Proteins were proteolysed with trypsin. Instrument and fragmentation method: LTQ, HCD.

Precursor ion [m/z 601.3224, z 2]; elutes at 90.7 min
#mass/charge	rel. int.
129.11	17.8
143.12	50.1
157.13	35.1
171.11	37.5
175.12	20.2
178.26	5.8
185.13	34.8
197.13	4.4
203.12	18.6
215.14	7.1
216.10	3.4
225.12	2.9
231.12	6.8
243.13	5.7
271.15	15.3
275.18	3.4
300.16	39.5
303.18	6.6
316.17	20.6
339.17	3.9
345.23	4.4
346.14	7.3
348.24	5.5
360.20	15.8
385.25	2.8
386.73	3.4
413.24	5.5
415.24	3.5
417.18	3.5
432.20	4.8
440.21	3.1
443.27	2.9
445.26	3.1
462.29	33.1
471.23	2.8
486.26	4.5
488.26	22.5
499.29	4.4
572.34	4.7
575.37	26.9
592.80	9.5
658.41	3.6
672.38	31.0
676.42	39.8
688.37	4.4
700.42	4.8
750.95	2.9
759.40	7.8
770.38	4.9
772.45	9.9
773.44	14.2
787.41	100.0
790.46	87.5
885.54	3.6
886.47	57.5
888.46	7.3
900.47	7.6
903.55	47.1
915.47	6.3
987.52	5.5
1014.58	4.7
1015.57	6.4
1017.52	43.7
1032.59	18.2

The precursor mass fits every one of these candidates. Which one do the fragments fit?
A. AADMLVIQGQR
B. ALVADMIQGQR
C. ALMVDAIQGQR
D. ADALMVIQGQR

Choose C, ALMVDAIQGQR.

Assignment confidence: 99%
Peak identities: 175.12 (y1), 303.18 (y2), 360.20 (y3), 488.26 (y4), 672.38 (y6), 787.41 (y7), 886.47 (y8), 1017.52 (y9), 185.13 (b2), 316.17 (b3), 415.24 (b4), 471.23 (y4-NH3), 770.38 (y7-NH3), 157.13 (a2), 300.16 (DAI internal), 346.14 (MVD internal), 417.18 (MVDA internal)